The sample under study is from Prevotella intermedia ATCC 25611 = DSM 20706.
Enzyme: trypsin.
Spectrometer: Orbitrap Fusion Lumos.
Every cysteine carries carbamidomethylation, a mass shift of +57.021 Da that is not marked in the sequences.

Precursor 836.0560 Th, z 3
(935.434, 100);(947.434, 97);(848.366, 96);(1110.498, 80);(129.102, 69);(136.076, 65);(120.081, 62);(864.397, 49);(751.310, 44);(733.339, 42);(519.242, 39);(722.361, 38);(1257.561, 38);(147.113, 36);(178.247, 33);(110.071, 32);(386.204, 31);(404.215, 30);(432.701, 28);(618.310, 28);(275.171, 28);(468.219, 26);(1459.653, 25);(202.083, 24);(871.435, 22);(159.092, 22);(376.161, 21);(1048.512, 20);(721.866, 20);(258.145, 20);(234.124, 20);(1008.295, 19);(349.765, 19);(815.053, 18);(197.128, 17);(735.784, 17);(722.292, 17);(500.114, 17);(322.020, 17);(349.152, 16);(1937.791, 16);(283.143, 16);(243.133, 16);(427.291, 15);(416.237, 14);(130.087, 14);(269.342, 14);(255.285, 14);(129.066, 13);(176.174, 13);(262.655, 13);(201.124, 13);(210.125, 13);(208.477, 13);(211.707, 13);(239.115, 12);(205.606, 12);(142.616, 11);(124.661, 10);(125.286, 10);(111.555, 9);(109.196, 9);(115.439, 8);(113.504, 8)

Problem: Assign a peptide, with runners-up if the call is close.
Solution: KM(ox)QM(ox)AEIAISNFYVDDVDEQK
Match confidence: near certain

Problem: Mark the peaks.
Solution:
m/z 120.08: imm F
m/z 129.10: y1-H2O
m/z 130.09: y1-NH3
m/z 136.08: imm Y
m/z 147.11: y1
m/z 201.12: int. IS
m/z 202.08: int. SN
m/z 243.13: int. EI
m/z 258.15: y2-NH3
m/z 275.17: y2
m/z 349.15: int. SNF
m/z 376.16: b6^2+
m/z 386.20: y3-H2O
m/z 404.22: y3
m/z 432.70: b7^2+
m/z 468.22: b8^2+
m/z 519.24: y4
m/z 618.31: y5
m/z 733.34: y6
m/z 751.31: b6
m/z 848.37: y7
m/z 864.40: b7
m/z 871.44: b8-CH4SO
m/z 935.43: b8
m/z 947.43: y8
m/z 1048.51: b9
m/z 1110.50: y9
m/z 1257.56: y10